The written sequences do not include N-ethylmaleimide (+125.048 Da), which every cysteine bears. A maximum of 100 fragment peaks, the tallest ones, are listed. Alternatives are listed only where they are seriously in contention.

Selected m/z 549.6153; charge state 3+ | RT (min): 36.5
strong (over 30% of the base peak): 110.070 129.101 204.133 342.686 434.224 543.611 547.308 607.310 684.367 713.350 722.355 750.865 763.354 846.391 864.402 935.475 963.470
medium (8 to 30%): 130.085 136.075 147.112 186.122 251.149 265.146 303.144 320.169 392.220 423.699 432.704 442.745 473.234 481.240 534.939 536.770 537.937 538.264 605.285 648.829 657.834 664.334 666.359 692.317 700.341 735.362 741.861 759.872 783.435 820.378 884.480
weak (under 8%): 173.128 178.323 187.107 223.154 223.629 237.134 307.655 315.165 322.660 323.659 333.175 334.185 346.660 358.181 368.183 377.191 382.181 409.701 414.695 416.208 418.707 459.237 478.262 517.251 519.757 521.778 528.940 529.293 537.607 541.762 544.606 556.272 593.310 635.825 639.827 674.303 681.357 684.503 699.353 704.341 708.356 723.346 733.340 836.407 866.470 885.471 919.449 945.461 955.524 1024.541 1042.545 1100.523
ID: YRGPMSATVHLTEGK (99%)
Modified residues: none; Calculated mass: 1645.8246 Da; Mass error: -0.3 ppm; Matched intensity: 86%; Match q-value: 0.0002; Species: Rhodotorula toruloides
Assigned peaks: 147.112 y1 | 204.133 y2 | 333.175 y3 | 434.224 y4 | 547.308 y5 | 684.367 y6 | 342.686 y6^2 | 783.435 y7 | 392.220 y7^2 | 884.480 y8 | 442.745 y8^2 | 955.524 y9 | 478.262 y9^2 | 1042.545 y10 | 521.778 y10^2 | 635.825 y12^2 | 664.334 y13^2 | 320.169 b2 | 377.191 b3 | 605.285 b5 | 303.144 b5^2 | 692.317 b6 | 346.660 b6^2 | 763.354 b7 | 382.181 b7^2 | 864.402 b8 | 432.704 b8^2 | 963.470 b9 | 1100.523 b10 | 607.310 b11^2 | 657.834 b12^2 | 722.355 b13^2 | 750.865 b14^2 | 129.101 y1-H2O | 130.085 y1-NH3 | 186.122 y2-H2O | 187.107 y2-NH3 | 315.165 y3-H2O | 529.293 y5-H2O | 666.359 y6-H2O | 866.470 y8-H2O | 1024.541 y10-H2O | 674.303 b6-H2O | 846.391 b8-H2O | 423.699 b8-H2O^2 | 945.461 b9-H2O | 473.234 b9-H2O^2 | 541.762 b10-H2O^2 | 648.829 b12-H2O^2 | 713.350 b13-H2O^2 | 741.861 b14-H2O^2 | 735.362 a7 | 836.407 a8 | 935.475 a9 | 543.611 parent-H2O^3 | 223.154 HL-CO internal | 237.134 VH internal | 251.149 HL internal | 481.240 HLTE internal | 110.070 imm. H | 136.075 imm. Y

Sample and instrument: The study's record names Yarrowia lipolytica and Rhodotorula toruloides. The sample: strain: IFO0880; material: cells; method: label-free data-dependent acquisition, Orbitrap Fusion Lumos. Proteins were cut into peptides with trypsin. Tandem mass spectra were obtained by HCD.